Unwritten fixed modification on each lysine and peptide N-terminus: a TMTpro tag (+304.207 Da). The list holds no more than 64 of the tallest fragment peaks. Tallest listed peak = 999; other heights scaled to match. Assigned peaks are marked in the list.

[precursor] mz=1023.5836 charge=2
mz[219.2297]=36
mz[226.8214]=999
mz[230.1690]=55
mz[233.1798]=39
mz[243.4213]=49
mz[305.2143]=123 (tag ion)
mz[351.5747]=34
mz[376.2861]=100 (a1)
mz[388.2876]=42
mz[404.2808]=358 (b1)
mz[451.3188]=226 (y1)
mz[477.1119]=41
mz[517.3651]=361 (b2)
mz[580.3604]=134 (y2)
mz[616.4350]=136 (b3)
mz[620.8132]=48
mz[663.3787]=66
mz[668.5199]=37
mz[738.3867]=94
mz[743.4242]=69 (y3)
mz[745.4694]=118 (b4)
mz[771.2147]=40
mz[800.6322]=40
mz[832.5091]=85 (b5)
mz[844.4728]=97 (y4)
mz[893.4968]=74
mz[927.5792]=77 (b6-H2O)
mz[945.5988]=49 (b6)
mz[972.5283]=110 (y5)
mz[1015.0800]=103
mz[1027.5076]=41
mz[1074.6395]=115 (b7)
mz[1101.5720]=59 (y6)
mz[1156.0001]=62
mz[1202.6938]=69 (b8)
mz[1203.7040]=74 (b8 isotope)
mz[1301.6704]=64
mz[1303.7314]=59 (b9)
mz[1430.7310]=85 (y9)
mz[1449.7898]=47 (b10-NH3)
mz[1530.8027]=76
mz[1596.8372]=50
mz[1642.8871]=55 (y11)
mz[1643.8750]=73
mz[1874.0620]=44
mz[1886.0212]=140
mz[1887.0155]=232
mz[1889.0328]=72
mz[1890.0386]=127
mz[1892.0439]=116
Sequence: VLVESLEQTYEK
Certainty: almost certain
Alternative assignments: none close
Molecular formula: C80[13C]14H154N16[15N]4O29
Monoisotopic mass: 2045.1542 Da
Matched intensity: 47%
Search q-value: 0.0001
From protein: Hit family hydrolase (hit, Q6MP02)
Location: 144-155
Species: Bdellovibrio bacteriovorus
Neutral mass: 2045.153 Da

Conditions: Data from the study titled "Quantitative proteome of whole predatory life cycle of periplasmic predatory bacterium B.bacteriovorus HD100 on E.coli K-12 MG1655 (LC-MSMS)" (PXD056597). The sample under study is from Bdellovibrio bacteriovorus HD100. The sample: strain: HD100 and K-12 MG1655; material: cell pellet; genotype: wild type; medium: Ca/HEPES buffer. Protein digestion was performed with trypsin. Measurements were performed with Orbitrap Fusion Lumos as the instrument.